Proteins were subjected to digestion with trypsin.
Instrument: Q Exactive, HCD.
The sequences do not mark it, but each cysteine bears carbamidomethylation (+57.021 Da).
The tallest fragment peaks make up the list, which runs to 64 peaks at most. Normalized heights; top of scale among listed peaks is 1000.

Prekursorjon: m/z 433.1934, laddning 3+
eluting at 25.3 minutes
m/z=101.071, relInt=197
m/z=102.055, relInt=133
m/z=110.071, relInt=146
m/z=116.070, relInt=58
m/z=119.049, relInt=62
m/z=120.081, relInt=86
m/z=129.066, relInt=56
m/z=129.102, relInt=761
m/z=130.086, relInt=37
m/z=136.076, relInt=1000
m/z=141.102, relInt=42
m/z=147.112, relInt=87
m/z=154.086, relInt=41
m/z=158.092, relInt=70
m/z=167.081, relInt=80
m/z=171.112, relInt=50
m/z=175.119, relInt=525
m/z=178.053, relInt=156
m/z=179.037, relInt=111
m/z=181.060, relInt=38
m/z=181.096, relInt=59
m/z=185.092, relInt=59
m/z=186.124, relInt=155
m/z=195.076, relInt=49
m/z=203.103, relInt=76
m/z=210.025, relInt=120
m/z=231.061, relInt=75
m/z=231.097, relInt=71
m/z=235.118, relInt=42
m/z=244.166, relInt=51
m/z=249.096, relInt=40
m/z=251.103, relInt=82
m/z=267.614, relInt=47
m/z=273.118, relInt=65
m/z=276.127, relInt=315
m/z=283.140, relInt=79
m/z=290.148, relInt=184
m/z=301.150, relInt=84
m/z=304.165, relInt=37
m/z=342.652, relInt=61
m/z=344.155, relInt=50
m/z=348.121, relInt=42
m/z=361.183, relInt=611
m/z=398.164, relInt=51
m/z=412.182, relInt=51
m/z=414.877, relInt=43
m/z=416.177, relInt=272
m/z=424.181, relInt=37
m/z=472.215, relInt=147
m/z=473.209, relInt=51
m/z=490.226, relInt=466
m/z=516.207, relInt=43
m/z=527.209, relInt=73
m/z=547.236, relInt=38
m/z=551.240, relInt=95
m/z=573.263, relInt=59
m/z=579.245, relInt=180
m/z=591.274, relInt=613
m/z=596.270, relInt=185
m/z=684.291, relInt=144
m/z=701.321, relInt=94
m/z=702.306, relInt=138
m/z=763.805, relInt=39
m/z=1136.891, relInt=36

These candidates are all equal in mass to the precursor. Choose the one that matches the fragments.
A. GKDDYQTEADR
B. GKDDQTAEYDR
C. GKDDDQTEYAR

Choice A, GKDDYQTEADR. b and y ions that find a matching peak: 10 for A, 5 for B and 4 for C.

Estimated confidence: 99%
What each peak is: 136.076 = imm. Y, 591.274 = y5+, 361.183 = y3+, 175.119 = y1+, 490.226 = y4+, 416.177 = b4+, 101.071 = imm. Q, 290.148 = y2+, 579.245 = b5+, 186.124 = b2+, 472.215 = y4-H2O+, 702.306 = y6-NH3+, 102.055 = imm. E, 701.321 = y6-H2O+, 301.150 = b3+, 283.140 = b3-H2O+, 203.103 = TE-CO internal, 231.061 = DD internal, 231.097 = TE internal, 158.092 = y1-NH3+, 273.118 = y2-NH3+, 573.263 = y5-H2O+, 181.096 = y3++, 398.164 = b4-H2O+, 344.155 = y3-NH3+